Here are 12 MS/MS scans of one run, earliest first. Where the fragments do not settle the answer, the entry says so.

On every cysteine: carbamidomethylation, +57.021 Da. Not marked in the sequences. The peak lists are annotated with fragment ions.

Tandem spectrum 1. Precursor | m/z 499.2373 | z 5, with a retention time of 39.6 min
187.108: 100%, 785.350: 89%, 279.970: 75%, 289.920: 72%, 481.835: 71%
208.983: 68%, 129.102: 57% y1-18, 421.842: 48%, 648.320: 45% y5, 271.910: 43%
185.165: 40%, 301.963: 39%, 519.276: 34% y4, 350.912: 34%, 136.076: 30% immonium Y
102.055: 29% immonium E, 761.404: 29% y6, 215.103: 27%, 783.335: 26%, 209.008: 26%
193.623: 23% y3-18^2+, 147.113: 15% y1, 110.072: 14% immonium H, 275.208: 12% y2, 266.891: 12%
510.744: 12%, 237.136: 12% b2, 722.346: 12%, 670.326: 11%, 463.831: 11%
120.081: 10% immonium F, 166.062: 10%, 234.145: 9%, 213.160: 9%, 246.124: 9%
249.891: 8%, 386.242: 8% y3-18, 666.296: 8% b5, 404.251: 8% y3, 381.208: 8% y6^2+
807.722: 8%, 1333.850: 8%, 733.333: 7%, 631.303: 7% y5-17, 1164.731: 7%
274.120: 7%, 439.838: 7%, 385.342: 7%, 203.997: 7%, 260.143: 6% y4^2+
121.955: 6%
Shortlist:
1) VHYHEFNKEEQM[+15.9949]AALEDEKK via the M+1 peak	very likely
Molecular formula: C108H163N29O37S
Bonds covered: 8 of 19
Measured neutral mass: 2491.150 Da (M+1 peak)

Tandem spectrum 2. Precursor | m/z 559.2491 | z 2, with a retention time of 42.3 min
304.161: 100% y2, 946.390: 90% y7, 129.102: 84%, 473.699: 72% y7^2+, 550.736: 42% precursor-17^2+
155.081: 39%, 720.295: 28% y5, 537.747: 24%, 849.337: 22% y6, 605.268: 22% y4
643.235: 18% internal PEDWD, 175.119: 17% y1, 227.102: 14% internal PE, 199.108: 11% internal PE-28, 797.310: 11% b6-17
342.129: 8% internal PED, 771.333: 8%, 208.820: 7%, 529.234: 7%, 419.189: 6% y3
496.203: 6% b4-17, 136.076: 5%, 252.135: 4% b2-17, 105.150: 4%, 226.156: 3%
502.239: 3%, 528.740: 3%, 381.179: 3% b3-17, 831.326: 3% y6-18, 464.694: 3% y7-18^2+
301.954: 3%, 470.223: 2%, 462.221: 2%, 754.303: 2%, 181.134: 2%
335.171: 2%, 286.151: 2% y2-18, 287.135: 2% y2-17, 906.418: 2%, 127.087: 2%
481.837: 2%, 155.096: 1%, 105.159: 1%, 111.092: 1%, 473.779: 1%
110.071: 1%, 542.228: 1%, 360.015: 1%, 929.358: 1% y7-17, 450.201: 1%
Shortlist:
1) [+43.0058]-KPEDWDER	very likely
Molecular formula: C47H68N14O18
Mass error: +0.0 ppm
Bonds covered: 7 of 7
Measured neutral mass: 1116.484 Da

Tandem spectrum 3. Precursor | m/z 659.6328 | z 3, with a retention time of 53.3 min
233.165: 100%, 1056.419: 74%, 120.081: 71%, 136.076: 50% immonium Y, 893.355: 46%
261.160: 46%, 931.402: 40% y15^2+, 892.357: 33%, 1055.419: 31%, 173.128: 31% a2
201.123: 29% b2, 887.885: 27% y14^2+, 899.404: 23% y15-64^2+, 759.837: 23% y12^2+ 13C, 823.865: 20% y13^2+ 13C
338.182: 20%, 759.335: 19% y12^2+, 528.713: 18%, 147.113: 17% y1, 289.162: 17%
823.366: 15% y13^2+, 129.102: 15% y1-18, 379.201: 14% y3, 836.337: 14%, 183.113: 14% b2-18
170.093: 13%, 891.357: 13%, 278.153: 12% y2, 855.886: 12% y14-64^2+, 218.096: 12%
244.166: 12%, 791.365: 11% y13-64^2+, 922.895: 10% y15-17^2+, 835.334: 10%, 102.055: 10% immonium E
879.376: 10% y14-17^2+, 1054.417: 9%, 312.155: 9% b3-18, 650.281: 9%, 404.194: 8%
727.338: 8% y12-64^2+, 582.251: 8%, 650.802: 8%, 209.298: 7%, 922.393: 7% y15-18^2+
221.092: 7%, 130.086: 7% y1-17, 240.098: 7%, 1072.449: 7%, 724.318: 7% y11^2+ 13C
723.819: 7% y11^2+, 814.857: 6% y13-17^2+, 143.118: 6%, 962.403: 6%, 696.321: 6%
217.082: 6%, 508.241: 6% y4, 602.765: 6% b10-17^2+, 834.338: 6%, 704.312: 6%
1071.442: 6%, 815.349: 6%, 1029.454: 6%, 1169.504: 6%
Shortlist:
1) LSEQAERYDEM[+15.9949]VETMK via the M+2 peak	near certain
Molecular formula: C81H131N21O32S2
Bonds covered: 9 of 15
Measured neutral mass: 1975.877 Da (M+2 peak)

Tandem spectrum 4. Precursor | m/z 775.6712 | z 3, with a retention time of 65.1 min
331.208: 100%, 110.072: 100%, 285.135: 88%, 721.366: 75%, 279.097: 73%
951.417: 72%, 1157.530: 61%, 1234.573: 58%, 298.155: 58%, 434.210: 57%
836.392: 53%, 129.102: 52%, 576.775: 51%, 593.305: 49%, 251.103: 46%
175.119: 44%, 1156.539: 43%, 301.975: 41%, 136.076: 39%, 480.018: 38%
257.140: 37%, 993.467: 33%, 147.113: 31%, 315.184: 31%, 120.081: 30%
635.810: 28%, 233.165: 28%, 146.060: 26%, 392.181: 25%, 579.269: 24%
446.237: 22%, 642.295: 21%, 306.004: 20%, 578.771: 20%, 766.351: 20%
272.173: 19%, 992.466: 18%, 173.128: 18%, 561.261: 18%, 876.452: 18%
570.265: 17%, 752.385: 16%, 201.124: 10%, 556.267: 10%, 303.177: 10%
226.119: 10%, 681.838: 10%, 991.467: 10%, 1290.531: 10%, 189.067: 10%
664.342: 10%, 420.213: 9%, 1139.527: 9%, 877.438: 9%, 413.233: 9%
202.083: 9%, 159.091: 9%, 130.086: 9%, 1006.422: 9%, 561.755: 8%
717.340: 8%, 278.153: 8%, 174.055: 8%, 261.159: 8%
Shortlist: not identified
Measured neutral mass: 2323.992 Da

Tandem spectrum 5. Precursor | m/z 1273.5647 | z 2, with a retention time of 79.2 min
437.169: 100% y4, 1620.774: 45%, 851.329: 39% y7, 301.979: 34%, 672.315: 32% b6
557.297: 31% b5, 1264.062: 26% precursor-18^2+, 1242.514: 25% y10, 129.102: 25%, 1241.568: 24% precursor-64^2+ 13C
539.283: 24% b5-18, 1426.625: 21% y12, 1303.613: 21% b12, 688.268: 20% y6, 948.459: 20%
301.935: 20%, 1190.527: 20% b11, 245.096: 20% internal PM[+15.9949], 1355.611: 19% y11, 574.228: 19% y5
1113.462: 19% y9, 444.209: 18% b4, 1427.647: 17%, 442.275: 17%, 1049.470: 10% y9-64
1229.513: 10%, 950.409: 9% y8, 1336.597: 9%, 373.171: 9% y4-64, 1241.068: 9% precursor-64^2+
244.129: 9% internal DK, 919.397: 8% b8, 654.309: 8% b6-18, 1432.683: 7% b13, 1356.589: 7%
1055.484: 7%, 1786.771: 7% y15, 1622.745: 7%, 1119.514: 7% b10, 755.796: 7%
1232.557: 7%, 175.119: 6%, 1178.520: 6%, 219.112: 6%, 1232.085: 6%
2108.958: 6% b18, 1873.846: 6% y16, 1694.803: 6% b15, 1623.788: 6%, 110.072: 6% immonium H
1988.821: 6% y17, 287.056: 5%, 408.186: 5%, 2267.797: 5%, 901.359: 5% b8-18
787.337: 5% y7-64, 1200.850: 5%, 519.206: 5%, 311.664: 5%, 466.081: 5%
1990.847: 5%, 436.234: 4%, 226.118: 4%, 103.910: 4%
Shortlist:
1) EADKIDSCSLAIEYVYNHPM[+15.9949]SS via the M+1 peak	near certain
Molecular formula: C108H165N27O40S2
Bonds covered: 14 of 21
Measured neutral mass: 2545.115 Da (M+1 peak)

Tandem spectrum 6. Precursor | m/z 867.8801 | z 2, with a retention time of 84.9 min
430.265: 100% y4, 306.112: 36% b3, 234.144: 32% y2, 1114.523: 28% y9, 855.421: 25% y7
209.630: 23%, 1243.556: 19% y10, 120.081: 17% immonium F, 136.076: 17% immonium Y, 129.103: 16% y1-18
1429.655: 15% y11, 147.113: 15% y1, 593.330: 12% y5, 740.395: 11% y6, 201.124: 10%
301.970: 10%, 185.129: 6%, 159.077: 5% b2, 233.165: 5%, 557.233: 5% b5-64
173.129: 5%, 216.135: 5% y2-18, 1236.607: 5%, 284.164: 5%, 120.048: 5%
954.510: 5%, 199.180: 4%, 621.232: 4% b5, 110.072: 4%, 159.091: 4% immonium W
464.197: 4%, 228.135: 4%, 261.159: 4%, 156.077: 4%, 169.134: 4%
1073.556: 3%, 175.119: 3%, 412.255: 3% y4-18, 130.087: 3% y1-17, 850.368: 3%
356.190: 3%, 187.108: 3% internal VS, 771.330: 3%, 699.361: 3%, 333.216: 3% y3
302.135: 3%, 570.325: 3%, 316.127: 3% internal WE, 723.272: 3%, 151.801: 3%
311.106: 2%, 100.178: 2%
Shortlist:
1) TGM[+15.9949]WECVDFYPVSK	near certain
Molecular formula: C78H111N17O24S2
Mass error: +1.6 ppm
Bonds covered: 11 of 13
Measured neutral mass: 1733.746 Da

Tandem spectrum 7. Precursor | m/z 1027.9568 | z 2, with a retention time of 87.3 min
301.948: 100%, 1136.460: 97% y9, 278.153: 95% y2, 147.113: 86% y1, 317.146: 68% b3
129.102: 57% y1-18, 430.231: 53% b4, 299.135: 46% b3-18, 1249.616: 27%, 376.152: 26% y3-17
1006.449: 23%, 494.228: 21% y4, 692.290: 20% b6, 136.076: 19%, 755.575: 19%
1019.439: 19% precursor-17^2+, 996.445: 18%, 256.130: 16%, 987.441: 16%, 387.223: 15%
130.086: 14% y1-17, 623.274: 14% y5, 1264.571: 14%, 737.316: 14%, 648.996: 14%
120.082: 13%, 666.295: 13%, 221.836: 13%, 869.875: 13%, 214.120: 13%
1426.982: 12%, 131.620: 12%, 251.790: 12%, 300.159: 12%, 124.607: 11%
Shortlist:
1) [+43.0058]-SSVLM[+15.9949]DVKPWDDETDMK	very likely
Molecular formula: C86H135N21O33S2
Mass error: +0.9 ppm
Bonds covered: 8 of 16
Measured neutral mass: 2053.899 Da

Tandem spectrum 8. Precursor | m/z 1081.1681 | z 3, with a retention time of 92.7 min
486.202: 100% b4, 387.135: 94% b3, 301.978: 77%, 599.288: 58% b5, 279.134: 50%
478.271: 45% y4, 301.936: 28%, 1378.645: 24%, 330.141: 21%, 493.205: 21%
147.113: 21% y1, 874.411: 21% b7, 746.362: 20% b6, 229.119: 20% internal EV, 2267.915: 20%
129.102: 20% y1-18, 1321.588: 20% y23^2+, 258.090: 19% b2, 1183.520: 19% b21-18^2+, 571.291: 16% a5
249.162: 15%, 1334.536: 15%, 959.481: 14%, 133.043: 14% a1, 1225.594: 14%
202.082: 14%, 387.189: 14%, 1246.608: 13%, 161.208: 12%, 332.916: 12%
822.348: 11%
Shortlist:
1) CPEVLFQPSM[+15.9949]IGMENPGIHETTYN[+0.9840]SIMK via the M+1 peak	toss-up
2) CPEVLFQPSM[+15.9949]IGMENPGIHETTYNSIMK via the M+2 peak	long shot
3) CPEVLFQPSMIGM[+15.9949]ENPGIHETTYNSIMK via the M+2 peak	long shot
4) CPEVLFQPSM[+15.9949]IGMEN[+0.9840]PGIHETTYNSIMK via the M+1 peak	long shot
Measured neutral mass: 3240.482 Da (M+1 peak)

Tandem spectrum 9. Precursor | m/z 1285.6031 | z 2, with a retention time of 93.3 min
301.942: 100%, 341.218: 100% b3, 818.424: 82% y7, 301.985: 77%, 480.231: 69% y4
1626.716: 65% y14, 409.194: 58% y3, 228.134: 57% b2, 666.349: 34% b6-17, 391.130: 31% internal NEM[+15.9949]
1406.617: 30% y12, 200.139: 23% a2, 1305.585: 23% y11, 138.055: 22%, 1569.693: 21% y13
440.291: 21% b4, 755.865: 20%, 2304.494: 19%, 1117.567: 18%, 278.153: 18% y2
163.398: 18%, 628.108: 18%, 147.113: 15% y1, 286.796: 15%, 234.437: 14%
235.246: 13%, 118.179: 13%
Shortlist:
1) QVLVNEM[+15.9949]LGYTDENEPLQAMMK via the M+1 peak	very likely
Molecular formula: C109H177N27O38S3
Bonds covered: 12 of 21
Measured neutral mass: 2569.192 Da (M+1 peak)

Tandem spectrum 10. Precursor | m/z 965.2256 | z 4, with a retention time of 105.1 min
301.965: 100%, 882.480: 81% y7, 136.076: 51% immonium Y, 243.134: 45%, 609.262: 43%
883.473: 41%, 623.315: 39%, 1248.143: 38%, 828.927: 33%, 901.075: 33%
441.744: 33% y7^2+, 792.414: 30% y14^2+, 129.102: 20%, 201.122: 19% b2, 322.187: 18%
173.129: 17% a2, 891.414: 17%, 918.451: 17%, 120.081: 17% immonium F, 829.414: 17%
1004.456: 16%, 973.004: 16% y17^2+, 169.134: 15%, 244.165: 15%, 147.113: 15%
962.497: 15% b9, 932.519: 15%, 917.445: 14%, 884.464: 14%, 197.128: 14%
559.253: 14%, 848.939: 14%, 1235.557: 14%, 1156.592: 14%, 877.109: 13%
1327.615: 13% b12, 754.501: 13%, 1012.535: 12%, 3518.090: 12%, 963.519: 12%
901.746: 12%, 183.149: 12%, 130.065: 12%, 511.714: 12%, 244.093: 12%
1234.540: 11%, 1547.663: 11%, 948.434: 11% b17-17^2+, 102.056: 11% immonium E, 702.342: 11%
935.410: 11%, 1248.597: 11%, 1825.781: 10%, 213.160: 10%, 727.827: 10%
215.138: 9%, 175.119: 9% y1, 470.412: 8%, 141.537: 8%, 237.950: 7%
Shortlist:
1) TVPHGQQTISYDNENDLTFIGLVGM[+15.9949]LDPPREEVR via the M+1 peak	toss-up
2) TVPHGQQTISYDNEN[+0.9840]DLTFIGLVGM[+15.9949]LDPPREEVR	long shot
3) TVPHGQQTISYDN[+0.9840]ENDLTFIGLVGM[+15.9949]LDPPREEVR	long shot
Deamidation and a 13C precursor both add about 1 Da.
Measured neutral mass: 3856.873 Da (M+1 peak)

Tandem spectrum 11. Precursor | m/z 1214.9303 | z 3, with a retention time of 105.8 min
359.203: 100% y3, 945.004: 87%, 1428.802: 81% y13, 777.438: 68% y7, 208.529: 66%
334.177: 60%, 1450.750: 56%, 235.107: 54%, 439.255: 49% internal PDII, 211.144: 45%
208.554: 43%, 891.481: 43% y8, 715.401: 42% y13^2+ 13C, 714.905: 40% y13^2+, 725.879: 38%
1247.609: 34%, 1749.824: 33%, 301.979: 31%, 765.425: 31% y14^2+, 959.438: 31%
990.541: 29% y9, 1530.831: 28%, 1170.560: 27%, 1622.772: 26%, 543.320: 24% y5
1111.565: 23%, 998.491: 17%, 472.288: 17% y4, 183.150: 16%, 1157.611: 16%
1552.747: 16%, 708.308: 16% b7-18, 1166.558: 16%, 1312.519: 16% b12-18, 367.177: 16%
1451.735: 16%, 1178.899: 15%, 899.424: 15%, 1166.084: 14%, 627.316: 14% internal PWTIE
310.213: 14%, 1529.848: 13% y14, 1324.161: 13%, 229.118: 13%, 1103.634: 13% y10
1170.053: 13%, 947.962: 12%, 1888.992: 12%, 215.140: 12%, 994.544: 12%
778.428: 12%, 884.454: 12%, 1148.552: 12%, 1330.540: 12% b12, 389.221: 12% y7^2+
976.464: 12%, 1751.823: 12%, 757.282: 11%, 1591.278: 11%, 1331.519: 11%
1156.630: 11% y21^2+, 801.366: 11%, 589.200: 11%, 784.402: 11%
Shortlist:
1) GTVGM[+15.9949]TYTQEDMPWTIEGVTPDIIVNPHAIPSR via the M+1 peak	likely
2) GTVGMTYTQEDM[+15.9949]PWTIEGVTPDIIVNPHAIPSR via the M+1 peak	long shot
These differ only in where the modification sits.
Measured neutral mass: 3641.769 Da (M+1 peak)

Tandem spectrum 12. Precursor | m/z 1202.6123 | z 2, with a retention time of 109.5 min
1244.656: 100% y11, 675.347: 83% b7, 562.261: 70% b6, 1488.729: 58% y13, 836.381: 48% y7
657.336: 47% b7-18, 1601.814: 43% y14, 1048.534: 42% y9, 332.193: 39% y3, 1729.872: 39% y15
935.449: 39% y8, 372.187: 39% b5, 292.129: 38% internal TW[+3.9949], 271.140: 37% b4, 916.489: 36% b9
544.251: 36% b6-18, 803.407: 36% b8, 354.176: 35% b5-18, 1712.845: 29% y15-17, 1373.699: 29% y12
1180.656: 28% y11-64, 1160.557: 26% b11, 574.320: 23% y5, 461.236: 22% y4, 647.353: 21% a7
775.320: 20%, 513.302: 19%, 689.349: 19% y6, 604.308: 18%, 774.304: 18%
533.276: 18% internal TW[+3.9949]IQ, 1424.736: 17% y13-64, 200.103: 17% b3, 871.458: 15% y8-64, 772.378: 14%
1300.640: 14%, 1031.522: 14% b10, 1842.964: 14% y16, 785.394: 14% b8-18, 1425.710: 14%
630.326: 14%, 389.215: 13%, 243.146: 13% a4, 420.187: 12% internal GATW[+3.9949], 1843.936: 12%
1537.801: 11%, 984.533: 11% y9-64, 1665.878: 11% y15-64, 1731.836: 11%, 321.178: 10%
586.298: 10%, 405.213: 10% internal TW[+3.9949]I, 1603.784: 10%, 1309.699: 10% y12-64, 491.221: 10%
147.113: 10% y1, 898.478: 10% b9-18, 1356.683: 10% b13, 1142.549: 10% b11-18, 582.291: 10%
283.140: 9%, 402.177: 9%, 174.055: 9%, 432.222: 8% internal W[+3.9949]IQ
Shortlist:
1) AAGATW[+3.9949]IQLDEPVLVM[+15.9949]DLEGQK	very likely
Molecular formula: C105H170N26O36S
Mass error: +4.5 ppm
Bonds covered: 17 of 21
Measured neutral mass: 2403.210 Da

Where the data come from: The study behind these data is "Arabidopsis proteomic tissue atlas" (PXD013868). Material from Arabidopsis thaliana was analysed. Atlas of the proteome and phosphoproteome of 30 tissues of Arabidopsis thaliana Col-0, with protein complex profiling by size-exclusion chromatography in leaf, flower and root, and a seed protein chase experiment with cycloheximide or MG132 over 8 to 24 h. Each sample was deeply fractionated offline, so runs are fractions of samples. Sample details: strain: Columbia-0; genotype: wild type. The proteins were cleaved with trypsin. Acquired on Q Exactive HF with HCD.